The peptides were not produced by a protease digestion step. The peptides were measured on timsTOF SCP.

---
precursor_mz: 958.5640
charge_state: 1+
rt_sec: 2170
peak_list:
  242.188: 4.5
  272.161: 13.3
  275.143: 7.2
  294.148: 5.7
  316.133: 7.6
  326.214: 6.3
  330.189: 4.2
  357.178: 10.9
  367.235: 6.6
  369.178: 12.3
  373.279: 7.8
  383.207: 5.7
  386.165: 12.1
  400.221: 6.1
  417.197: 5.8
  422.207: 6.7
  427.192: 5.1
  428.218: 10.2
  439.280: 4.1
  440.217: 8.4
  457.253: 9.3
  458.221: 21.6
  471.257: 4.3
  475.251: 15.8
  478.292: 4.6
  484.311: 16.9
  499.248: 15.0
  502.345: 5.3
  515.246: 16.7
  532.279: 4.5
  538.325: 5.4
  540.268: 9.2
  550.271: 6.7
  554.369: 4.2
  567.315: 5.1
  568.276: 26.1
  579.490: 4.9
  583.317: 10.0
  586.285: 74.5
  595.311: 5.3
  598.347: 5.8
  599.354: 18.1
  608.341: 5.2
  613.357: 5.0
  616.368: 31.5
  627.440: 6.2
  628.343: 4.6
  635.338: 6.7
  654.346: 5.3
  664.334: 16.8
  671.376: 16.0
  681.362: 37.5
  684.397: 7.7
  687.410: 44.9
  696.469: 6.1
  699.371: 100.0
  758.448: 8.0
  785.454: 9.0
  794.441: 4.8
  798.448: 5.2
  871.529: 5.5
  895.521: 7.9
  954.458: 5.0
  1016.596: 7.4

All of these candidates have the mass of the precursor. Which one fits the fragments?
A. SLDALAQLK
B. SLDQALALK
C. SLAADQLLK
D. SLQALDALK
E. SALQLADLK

Pick C, SLAADQLLK. Match counts for b and y ions: 3 for A, 5 for B, 9 for C, 5 for D and 5 for E.

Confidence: 99%
Labelled peaks: [(699.37, "b7"), (586.29, "b6"), (687.41, "y6"), (681.36, "b7-H2O"), (616.37, "y5"), (568.28, "b6-H2O"), (458.22, "b5"), (484.31, "y4-NH3"), (671.38, "a7"), (272.16, "b3"), (386.17, "internal AADQ"), (357.18, "internal DQL"), (428.22, "internal ADQL"), (440.22, "b5-H2O"), (758.45, "y7"), (373.28, "y3"), (871.53, "y8"), (794.44, "b8-H2O"), (242.19, "y2-H2O")]